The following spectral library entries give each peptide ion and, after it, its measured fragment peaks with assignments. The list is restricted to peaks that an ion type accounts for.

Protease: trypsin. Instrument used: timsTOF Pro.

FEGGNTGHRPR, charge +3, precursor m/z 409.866
249.122 12 a2
272.171 15 y2
277.117 7 b2
283.169 7 y4++
467.236 12 y9-H2O++
548.295 13 y4-NH3
605.316 28 y5-NH3
706.366 15 y6-NH3
723.393 15 y6
820.427 9 y7-NH3
894.473 14 y8
951.479 100 y9
1062.509 50 y10-H2O
1080.520 81 y10
Estimated confidence: 99%

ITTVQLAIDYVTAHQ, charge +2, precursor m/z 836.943
298.176 24 b3-H2O
397.246 14 b4-H2O
442.265 14 int TVQL
456.219 19 y4
525.301 22 b5-H2O
543.308 33 b5
656.397 31 b6
718.346 41 y6
727.431 16 b7
833.371 64 y7
946.459 86 y8
1017.491 100 y9
1130.574 86 y10
1258.633 54 y11
Estimated confidence: 99%

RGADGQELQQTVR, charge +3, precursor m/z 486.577
357.658 10 b7++
358.207 17 y3-NH3
375.234 12 y3
439.202 14 b5-H2O
457.216 25 b5
503.288 36 y4
585.269 56 b6
613.336 12 y5-H2O
614.320 37 y5-NH3
631.348 64 y5
697.279 9 b7-NH3
714.304 100 b7
727.408 12 y6-NH3
744.429 89 y6
827.393 36 b8
873.462 29 y7
937.442 7 b9-H2O
Estimated confidence: 90%

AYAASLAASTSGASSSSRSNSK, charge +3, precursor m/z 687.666
306.143 9 b3
464.210 6 b5
559.283 7 b6-H2O
630.321 6 b7-H2O
648.326 8 b7
678.344 6 y6
733.849 9 y16-H2O++
765.383 7 y7
799.382 19 y17++
852.410 16 y8
878.427 22 y19++
922.410 6 y9-NH3
939.431 22 y9
1067.505 15 y11
1154.531 8 y12
1255.571 29 y13
1342.624 53 y14
1413.659 57 y15
1484.693 49 y16
1684.784 100 y18
1809.829 16 b20-H2O
1826.886 77 y20
Estimated confidence: 99%

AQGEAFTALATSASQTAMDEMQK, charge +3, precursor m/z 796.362
457.205 22 b5
535.258 32 y4
650.275 92 y5
705.311 32 b7
741.320 34 y14-NH3++
776.347 23 b8
781.317 75 y6
852.358 100 y7
889.441 71 b9
953.410 91 y8
960.471 50 b10
1061.506 69 b11
1063.461 25 y9-H2O
1168.492 40 y10
1326.551 40 y12
Estimated confidence: 99%